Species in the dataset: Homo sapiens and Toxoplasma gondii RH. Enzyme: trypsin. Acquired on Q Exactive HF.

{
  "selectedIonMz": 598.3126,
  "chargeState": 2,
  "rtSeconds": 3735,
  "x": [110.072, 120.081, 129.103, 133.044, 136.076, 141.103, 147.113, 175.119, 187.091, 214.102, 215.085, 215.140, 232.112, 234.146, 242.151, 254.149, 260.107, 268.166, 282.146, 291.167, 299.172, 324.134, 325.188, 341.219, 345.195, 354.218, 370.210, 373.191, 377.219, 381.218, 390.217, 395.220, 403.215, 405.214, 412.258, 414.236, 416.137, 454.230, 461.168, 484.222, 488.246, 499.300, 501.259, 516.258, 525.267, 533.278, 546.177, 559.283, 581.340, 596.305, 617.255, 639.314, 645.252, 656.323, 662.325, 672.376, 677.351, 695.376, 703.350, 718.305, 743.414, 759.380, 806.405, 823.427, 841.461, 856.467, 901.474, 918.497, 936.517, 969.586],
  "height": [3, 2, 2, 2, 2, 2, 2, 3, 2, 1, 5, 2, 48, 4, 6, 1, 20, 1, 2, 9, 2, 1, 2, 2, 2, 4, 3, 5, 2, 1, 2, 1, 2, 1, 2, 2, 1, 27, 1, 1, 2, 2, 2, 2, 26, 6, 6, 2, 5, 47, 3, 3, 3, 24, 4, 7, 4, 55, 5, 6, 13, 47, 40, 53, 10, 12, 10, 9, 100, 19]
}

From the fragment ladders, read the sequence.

For precursor m/z 598.3126 and charge 2+: neutral mass 1194.611 Da.

The y ladder begins at 19.018 (water plus a proton) and is read from the C-terminus:
y1 147.113: +128.095 = K
y2 234.146: +87.033 = S
y3 291.167: +57.021 = G
y4 454.230: +163.063 = Y
y5 525.267: +71.037 = A
y6 596.305: +71.038 = A
y7 695.376: +99.071 = V
y8 823.427: +128.051 = Q
y9 936.517: +113.090 = L/I
From the last y ion up to MH+: 259.10 = a gap that could be C(+57.02) + V, or M + Q

b series, read from the N-terminus, beginning at a proton (1.007):
b2 260.107: +259.100 = a gap that could be C(+57.02) + V, or M + Q
b3 373.191: +113.084 = L/I

Sequence with mass gaps: <gap 259.100>LQVAAYGSK. Each L may be isoleucine.

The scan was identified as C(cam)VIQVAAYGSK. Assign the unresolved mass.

259.100: C(cam)V, 259.099 by calculation
The whole peptide comes to 1194.607 Da, against 1194.611 measured.

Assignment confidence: very strong, 99%
Fragment matches: y1-H2O = 129.103; a1 = 133.044; imm Y = 136.076; y1 = 147.113; a2 = 232.112; y2 = 234.146; internal IQ = 242.151; b2 = 260.107; y3 = 291.167; internal QVA = 299.172; internal VIQ = 341.219; a3 = 345.195; internal QVAA = 370.210; b3 = 373.191; y8-H2O^2 = 403.215; internal VAAY = 405.214; internal IQVA = 412.258; y4 = 454.230; b4-NH3 = 484.222; y5 = 525.267; y6 = 596.305; y7 = 695.376; y8-NH3 = 806.405; y8 = 823.427; y9 = 936.517